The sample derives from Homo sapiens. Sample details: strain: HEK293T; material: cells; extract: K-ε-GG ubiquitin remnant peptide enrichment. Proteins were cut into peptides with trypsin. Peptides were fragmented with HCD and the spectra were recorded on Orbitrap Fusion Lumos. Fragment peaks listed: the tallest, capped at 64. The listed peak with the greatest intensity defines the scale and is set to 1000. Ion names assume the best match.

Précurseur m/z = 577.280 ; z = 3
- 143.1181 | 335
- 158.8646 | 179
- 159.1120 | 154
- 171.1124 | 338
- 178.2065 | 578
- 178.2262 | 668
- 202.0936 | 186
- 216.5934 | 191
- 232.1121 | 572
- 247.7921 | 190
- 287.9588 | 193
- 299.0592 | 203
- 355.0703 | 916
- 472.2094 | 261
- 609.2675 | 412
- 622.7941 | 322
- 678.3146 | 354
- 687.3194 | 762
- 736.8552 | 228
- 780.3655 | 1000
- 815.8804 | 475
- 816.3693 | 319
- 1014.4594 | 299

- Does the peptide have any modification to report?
  Yes. Present: a diglycine remnant of ubiquitin on K8 and carbamidomethylation on C12.

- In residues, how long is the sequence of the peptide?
  A total of 13 residues.

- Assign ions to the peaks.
  472.2094	y3 +HC[+57.0215]R
609.2675	y4 +H
1014.4594	y6 +K[+114.0429]Y
622.7941	y8++ +MV
687.3194	y9++ +E
736.8552	y10++ +V
780.3655	y11++ +S
815.8804	y12++ +A
171.1124	b2 +VA
678.3146	y9-H2O++
143.1181	a2

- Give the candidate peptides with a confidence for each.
  VASVEMVK[+114.0429]YHHC[+57.0215]R - firm, 99%

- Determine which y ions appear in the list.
  y3, y4, y6, y8, y9, y10, y11 and y12.